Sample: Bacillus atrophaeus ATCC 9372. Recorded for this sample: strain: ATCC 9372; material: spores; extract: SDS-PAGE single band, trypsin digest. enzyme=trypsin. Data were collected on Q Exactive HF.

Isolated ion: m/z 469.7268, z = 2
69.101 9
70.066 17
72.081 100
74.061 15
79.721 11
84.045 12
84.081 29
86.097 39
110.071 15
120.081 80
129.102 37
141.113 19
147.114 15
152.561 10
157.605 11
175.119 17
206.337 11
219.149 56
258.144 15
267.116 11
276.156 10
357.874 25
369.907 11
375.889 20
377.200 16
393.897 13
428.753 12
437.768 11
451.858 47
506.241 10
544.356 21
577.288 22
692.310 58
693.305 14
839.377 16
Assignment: VFDAETEK
How sure: 0.99
Mods: none
Molecular formula: C41H63N9O16
Theoretical neutral mass: 937.4393 Da
Matched intensity: 59%
Backbone bonds with an ion: 7 of 7
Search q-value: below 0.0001
Protein: beta-N-acetylhexosaminidase (BATR1942_19470, A0ABM5M3L6)
Protein's organism: Bacillus atrophaeus
Ion assignments:
| m/z | ion |
|---|---|
| 72.081 | immonium V |
| 120.081 | immonium F |
| 692.310 | y(6) |
| 219.149 | a(2) |
| 129.102 | y(1)-H2O |
| 84.081 | immonium K-NH3 |
| 577.288 | y(5) |
| 377.200 | y(3) |
| 839.377 | y(7) |
| 258.144 | y(2)-H2O |
| 74.061 | immonium T |
| 147.114 | y(1) |
| 84.045 | immonium E-H2O |
| 276.156 | y(2) |
| 506.241 | y(4) |